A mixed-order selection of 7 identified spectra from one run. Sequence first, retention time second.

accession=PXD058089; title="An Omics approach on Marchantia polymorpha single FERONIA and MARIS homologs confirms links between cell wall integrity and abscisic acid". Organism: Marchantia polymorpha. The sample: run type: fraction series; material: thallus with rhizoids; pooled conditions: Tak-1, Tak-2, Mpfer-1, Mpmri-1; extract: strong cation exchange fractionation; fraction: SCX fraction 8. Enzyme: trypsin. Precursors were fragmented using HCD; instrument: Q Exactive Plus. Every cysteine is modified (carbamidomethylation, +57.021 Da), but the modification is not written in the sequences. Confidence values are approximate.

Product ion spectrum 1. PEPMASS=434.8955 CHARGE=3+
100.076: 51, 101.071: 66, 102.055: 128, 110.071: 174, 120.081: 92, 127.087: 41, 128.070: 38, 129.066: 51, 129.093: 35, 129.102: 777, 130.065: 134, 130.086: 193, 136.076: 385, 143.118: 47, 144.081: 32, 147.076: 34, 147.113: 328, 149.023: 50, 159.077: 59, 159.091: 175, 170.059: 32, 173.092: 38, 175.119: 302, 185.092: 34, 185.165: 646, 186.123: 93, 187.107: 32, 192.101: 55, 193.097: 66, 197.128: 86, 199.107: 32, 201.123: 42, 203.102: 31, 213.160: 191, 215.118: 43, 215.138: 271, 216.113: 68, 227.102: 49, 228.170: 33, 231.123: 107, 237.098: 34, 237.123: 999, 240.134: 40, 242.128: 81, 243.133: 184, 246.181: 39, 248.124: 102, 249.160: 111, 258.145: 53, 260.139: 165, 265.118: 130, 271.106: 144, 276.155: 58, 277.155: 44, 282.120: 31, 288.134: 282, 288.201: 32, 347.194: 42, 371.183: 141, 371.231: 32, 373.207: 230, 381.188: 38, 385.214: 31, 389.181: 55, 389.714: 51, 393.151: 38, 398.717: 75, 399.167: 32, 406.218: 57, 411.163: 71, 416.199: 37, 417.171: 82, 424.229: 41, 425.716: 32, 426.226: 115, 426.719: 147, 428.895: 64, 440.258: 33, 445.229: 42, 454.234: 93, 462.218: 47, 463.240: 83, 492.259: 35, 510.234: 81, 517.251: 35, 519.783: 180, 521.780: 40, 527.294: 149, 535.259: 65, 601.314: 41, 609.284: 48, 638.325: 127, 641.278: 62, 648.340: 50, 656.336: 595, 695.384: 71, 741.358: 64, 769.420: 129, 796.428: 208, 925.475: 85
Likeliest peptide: TYLETGKHPEK (high, 99%)
Identified fragments:
* 237.123 = a2
* 129.102 = y1-H2O
* 136.076 = imm. Y
* 147.113 = y1
* 373.207 = y3
* 796.428 = y7
* 130.086 = y1-NH3
* 519.783 = y9++
* 110.071 = imm. H
* 265.118 = b2
* 102.055 = imm. E
* 454.234 = y8-H2O++
* 925.475 = y8
* 463.240 = y8++
* 398.717 = y7++
* 695.384 = y6
* 428.895 = p-H2O+++
* 276.155 = y2
* 258.145 = y2-H2O
* 389.714 = y7-H2O++
* 424.229 = internal-TGKH
* 601.314 = y10++
* 492.259 = y4-H2O
* 187.107 = y3++
Elution time: 16.1 minutes

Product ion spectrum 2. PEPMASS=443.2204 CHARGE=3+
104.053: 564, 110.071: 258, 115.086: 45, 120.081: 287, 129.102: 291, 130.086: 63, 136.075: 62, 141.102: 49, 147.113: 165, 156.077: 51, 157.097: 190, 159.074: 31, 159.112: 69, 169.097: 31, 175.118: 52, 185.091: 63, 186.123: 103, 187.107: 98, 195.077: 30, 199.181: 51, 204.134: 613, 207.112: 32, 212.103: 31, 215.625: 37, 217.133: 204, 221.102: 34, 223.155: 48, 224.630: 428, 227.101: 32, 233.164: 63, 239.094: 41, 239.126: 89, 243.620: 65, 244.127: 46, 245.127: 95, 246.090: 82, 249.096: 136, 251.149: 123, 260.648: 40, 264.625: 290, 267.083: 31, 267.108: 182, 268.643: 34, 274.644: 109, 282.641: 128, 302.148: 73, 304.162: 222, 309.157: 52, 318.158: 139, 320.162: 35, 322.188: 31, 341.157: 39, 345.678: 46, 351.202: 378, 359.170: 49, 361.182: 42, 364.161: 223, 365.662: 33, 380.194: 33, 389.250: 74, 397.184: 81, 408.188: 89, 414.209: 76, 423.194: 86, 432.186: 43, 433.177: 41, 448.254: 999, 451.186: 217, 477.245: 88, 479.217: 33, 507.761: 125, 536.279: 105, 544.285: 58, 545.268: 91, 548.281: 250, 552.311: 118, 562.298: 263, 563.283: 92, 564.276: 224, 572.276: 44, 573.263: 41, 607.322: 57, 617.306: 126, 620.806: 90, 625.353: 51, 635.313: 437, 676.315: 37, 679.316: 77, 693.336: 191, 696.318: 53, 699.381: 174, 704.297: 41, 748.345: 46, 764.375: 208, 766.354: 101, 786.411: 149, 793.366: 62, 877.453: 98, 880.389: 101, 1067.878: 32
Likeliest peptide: SPEHLAMNPFGK (high, 99%)
Identified fragments:
* 448.254 = y4
* 204.134 = y2
* 104.053 = imm. M
* 635.313 = b6
* 224.630 = y4++
* 351.202 = y3
* 129.102 = y1-H2O
* 120.081 = imm. F
* 562.298 = y5
* 110.071 = imm. H
* 548.281 = internal-PEHLA
* 564.276 = b5
* 364.161 = internal-PEH
* 451.186 = b4
* 764.375 = y7
* 217.133 = internal-PF-CO
* 693.336 = y6
* 157.097 = a2
* 267.108 = internal-EH
* 147.113 = y1
* 318.158 = b6++
* 249.096 = internal-EH-H2O
* 282.641 = b5++
* 617.306 = b6-H2O
* 507.761 = y9++
* 251.149 = internal-HL
* 536.279 = a5
* 186.123 = y2-H2O
* 880.389 = b8
* 766.354 = b7
* 187.107 = y2-NH3
* 877.453 = y8
* 245.127 = internal-PF
* 563.283 = y10-H2O++
* 545.268 = y5-NH3
* 620.806 = y11++
* 477.245 = internal-PEHL
* 423.194 = a4
* 246.090 = internal-MN
* 679.316 = internal-PEHLAM
* 414.209 = y11+++
* 302.148 = internal-PFG
* 185.091 = b2
* 130.086 = y1-NH3
* 607.322 = a6
* 309.157 = b6-H2O++
* 359.170 = internal-NPF
* 223.155 = internal-HL-CO
* 748.345 = b7-H2O
* 572.276 = y10++
* 432.186 = b8-NH3++
* 433.177 = b4-H2O
* 676.315 = y6-NH3
* 380.194 = internal-EHL
* 227.101 = internal-PE
* 322.188 = internal-HLA
* 212.103 = internal-NP
Elution time: 60.1 minutes

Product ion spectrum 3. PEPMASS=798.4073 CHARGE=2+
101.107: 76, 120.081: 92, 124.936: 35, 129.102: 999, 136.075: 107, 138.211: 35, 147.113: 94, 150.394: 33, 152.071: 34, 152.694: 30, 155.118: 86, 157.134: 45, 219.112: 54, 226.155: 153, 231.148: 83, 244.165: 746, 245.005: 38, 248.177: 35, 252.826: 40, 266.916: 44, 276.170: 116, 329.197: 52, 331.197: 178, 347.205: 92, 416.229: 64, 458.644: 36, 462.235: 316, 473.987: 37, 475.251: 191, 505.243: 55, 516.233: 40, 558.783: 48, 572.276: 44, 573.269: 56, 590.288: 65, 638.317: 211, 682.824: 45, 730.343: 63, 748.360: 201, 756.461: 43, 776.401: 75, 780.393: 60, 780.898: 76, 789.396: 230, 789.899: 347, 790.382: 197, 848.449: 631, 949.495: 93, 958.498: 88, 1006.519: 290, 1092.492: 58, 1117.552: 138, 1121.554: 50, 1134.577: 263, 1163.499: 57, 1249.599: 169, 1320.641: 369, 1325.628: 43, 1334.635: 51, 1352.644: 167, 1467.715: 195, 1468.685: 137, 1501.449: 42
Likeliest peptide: KFADQGTPLYGSSPK (high, 99%)
Identified fragments:
* 129.102 = y1-H2O
* 244.165 = y2
* 848.449 = y8
* 1320.641 = y13
* 789.899 = p-NH3++
* 462.235 = b4
* 1006.519 = y10
* 1134.577 = y11
* 789.396 = p-H2O++
* 638.317 = y6
* 748.360 = b7
* 1467.715 = y14
* 475.251 = y5
* 331.197 = y3
* 1249.599 = y12
* 1352.644 = b13
* 226.155 = y2-H2O
* 1117.552 = y11-NH3
* 276.170 = b2
* 136.075 = imm. Y
* 147.113 = y1
* 949.495 = y9
* 120.081 = imm. F
* 347.205 = b3
* 958.498 = b9
* 101.107 = a1
* 590.288 = b5
* 730.343 = b7-H2O
* 573.269 = b5-NH3
* 219.112 = internal-FA
* 329.197 = b3-H2O
* 1334.635 = b13-H2O
* 1121.554 = b10
* 558.783 = y11-H2O++
* 572.276 = b5-H2O
* 248.177 = a2
Elution time: 45.0 minutes

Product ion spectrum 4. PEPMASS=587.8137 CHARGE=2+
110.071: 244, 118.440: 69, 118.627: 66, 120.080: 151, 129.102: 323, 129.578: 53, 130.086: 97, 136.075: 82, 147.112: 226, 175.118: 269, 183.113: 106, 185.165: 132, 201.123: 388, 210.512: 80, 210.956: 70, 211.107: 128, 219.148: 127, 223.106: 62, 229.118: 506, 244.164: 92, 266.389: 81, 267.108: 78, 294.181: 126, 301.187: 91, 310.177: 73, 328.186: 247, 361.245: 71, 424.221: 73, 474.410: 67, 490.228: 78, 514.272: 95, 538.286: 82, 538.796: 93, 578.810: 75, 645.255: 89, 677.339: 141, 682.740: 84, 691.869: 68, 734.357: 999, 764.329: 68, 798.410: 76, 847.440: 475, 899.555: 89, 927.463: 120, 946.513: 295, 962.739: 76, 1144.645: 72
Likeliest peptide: EVVIGYTTHR (high, 99%)
Identified fragments:
* 734.357 = y6
* 229.118 = b2
* 847.440 = y7
* 201.123 = a2
* 946.513 = y8
* 175.118 = y1
* 328.186 = b3
* 110.071 = imm. H
* 677.339 = y5
* 211.107 = b2-H2O
* 514.272 = y4
* 136.075 = imm. Y
* 578.810 = p-H2O++
* 310.177 = b3-H2O
* 424.221 = y7++
Elution time: 39.5 minutes

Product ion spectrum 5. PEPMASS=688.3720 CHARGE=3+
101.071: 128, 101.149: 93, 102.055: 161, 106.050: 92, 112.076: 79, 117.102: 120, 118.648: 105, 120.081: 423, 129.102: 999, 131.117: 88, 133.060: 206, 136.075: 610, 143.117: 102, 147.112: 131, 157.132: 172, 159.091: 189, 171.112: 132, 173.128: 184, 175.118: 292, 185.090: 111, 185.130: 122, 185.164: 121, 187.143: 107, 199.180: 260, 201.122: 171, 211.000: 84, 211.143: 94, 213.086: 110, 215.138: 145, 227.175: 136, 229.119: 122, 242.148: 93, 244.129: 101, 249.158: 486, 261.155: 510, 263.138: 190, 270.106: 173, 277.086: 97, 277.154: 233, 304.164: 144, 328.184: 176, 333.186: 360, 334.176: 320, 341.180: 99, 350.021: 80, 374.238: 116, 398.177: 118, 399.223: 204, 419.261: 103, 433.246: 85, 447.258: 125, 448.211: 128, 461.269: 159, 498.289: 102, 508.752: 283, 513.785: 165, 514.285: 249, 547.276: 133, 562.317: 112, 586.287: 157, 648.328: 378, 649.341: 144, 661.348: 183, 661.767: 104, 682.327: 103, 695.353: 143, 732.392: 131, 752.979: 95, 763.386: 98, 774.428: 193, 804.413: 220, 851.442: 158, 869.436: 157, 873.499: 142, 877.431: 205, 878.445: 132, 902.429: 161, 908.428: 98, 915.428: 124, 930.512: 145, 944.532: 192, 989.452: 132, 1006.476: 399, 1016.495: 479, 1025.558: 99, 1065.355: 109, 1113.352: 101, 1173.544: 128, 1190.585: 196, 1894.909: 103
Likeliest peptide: LYGIVDLVAIENNSTSIKN (high, 99%)
Identified fragments:
* 136.075 = imm. Y
* 261.155 = y2
* 249.158 = a2
* 1006.476 = y9
* 334.176 = b3
* 277.154 = b2
* 133.060 = y1
* 877.431 = y8
* 399.223 = internal-DLVA
* 1190.585 = y11
* 774.428 = b7
* 944.532 = b9
* 661.348 = b6
* 328.184 = internal-IVD
* 102.055 = imm. E
* 461.269 = y4
* 649.341 = y6
* 873.499 = b8
* 989.452 = y9-NH3
* 1173.544 = y11-NH3
* 447.258 = b4
* 374.238 = y3
* 562.317 = y5
* 419.261 = a4
* 244.129 = y2-NH3
* 763.386 = y7
Elution time: 91.2 minutes

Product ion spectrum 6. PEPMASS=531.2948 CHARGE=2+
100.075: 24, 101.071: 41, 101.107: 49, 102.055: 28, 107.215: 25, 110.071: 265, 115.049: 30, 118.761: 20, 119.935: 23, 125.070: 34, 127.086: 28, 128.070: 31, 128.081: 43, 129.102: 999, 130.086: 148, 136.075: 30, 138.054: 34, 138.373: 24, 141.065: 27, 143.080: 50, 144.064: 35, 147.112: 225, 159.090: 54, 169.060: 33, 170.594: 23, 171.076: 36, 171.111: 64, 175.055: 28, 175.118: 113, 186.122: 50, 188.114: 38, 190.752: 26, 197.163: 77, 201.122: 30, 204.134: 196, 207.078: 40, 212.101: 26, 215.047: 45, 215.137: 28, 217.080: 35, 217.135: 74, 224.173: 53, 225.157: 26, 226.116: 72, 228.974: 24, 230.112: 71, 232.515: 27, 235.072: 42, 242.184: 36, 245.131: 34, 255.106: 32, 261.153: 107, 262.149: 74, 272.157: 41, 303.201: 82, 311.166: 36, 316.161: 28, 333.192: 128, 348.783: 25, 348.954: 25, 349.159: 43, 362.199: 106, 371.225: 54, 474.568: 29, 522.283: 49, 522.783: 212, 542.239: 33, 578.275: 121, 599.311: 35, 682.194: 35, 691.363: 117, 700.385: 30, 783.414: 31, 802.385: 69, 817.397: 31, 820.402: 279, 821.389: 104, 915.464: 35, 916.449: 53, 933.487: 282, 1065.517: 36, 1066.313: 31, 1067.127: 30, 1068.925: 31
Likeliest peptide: KLELSETNK (high, 99%)
Identified fragments:
* 129.102 = y1-H2O
* 933.487 = y8
* 820.402 = y7
* 147.112 = y1
* 522.783 = p-NH3++
* 130.086 = y1-NH3
* 578.275 = y5
* 691.363 = y6
* 261.153 = y2
* 362.199 = y3
* 802.385 = y7-H2O
* 371.225 = b3
* 224.173 = b2-H2O
* 916.449 = y8-NH3
* 522.283 = p-H2O++
* 101.107 = a1
* 242.184 = b2
* 915.464 = b8
* 783.414 = b7-H2O
* 700.385 = b6
* 102.055 = imm. E
* 225.157 = b2-NH3
Elution time: 20.9 minutes

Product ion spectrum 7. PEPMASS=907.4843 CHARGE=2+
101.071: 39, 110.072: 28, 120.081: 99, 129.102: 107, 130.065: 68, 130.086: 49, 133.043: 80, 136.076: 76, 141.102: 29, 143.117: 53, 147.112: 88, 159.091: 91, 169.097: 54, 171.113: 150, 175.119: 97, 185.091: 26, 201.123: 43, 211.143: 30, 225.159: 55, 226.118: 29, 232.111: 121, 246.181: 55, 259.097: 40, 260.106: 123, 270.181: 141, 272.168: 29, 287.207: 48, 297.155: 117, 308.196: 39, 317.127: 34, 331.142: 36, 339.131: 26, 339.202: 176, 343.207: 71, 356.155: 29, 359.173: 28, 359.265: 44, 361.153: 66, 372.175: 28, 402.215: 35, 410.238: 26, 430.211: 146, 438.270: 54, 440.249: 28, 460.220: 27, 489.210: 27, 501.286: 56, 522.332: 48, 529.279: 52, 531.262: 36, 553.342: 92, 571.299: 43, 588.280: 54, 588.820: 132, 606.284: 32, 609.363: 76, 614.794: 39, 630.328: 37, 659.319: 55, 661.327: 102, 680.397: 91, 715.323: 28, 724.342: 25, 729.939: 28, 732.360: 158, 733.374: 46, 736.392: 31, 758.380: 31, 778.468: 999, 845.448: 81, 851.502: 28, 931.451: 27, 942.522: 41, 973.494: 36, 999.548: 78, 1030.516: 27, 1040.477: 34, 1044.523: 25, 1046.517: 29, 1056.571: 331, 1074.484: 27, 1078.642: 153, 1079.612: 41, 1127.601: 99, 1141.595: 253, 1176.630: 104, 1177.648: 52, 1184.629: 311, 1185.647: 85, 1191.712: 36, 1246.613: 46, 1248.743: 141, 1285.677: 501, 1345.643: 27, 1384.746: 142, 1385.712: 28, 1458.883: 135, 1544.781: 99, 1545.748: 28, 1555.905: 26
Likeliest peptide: GLVCVTGAGGYVASYLVK (high, 99%)
Identified fragments:
* 1285.677 = y13
* 1056.571 = y10
* 1184.629 = y12
* 171.113 = b2
* 430.211 = b4
* 1384.746 = y14
* 270.181 = b3
* 129.102 = y1-H2O
* 1544.781 = y15
* 1127.601 = y11
* 680.397 = y6
* 147.112 = y1
* 133.043 = imm. C(cam)
* 999.548 = y9
* 609.363 = y5
* 136.076 = imm. Y
* 361.153 = internal-CVT
* 501.286 = a5
* 246.181 = y2
* 143.117 = a2
* 529.279 = b5
* 130.086 = y1-NH3
* 522.332 = y4
* 359.265 = y3
* 942.522 = y8
* 630.328 = b6
* 402.215 = a4
* 758.380 = b8
* 359.173 = internal-VCV
* 460.220 = internal-VCVT
Another precursor seems to contribute: SGNPPLGLGLGGLQPLPAR/2 at m/z 907.52, with y1 175.119, y3 343.207, b4 356.155, y5 553.342, y11 1078.642, y12 1191.712, y13 1248.743, y15 1458.883
Elution time: 86.5 minutes